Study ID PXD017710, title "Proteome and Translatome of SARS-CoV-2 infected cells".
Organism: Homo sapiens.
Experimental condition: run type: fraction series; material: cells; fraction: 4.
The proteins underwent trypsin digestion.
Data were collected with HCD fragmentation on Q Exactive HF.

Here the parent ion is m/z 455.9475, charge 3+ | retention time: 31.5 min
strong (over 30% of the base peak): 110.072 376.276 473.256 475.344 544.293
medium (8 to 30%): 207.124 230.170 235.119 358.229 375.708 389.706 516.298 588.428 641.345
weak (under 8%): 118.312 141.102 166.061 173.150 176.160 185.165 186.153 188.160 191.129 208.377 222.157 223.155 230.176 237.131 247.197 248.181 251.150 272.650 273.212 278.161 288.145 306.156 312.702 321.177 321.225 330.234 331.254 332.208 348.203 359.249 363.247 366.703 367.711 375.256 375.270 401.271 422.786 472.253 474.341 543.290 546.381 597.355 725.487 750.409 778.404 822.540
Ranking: {"[TMT6plex]-QDAPHLVK[TMT6plex]": "secure, 99%"}
Mods: a TMT 6/10/11-plex tag on the N-terminus and a TMT 6/10/11-plex tag on K8
Formula: C56[13C]8H106N14[15N]2O16
Calculated monoisotopic mass: 1364.8182 Da
Precursor mass error: +1.8 ppm
Explained intensity: 85%
Backbone bonds with an ion: 7 of 7
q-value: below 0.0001
Protein: Ribosomal protein S6 kinase alpha-3 (RPS6KA3, P51812)
Protein's organism: Homo sapiens
Residues the ladder does not order: none
Labelled peaks: 110.072: immonium H, 207.124: internal PH-CO, 223.155: internal HL-CO, 230.170: tag ion, 235.119: internal PH, 251.150: internal HL, 306.156: internal APH, 330.234: a1, 348.203: internal PHL, 358.229: b1, 359.249: y1-NH3, 363.247: y4++, 376.276: y1, 389.706: b5++, 473.256: b2, 475.344: y2, 516.298: a3, 544.293: b3, 588.428: y3, 641.345: b4, 725.487: y4, 750.409: a5, 778.404: b5, 822.540: y5